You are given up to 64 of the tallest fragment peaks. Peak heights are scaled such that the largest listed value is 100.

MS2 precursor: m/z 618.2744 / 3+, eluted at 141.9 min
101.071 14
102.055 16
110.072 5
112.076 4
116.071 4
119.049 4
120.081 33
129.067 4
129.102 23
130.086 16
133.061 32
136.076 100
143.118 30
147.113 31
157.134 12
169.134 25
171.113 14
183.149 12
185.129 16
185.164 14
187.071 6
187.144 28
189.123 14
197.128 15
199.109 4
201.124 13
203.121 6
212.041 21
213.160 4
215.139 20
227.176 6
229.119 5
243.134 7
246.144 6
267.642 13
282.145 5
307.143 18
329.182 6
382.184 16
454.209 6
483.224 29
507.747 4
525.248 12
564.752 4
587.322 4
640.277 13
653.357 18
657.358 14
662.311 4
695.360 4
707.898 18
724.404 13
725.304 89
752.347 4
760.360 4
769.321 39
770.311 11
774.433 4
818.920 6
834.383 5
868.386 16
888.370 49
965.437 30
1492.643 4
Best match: (-17.03)-QRNPMDYPVEDAFC(+57.02)K, 0.99
Mods: cyclisation to pyroglutamate on the N-terminus and carbamidomethylation on C14
Elemental formula: C80H117N21O26S2
Calculated mass: 1851.7920 Da
Mass error: +5.0 ppm
Explained intensity: 60%
Bonds covered: 10 of 14
Protein: Retinoic acid-induced protein 3 (GPRC5A, Q8NFJ5)
Location: 271-285
Protein's organism: Homo sapiens
Neutral mass: 1851.801 Da
Order not shown by the fragments: Q1-N3, P4-D6
Fragment annotation: y1 147.113 | y2 307.143 | y3 454.209 | y4 525.248 | y5 640.277 | y6 769.321 | y7 868.386 | y8 965.437 | y8^2 483.224 | y9^2 564.752 | b3 382.184 | b6 725.304 | b7 888.370 | y1-18 129.102 | y1-17 130.086 | internal PV-28 169.134 | internal DA 187.071 | internal PV 197.128 | internal VE-28 201.124 | internal VE 229.119 | imm. Q 101.071 | imm. E 102.055 | imm. F 120.081 | imm. Y 136.076

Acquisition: Sample: Homo sapiens. Sample details: material: colorectal tissue, microdissected cells (FFPE); clinical group: cancer. Proteolysis was carried out with trypsin. MS/MS fragmentation: HCD.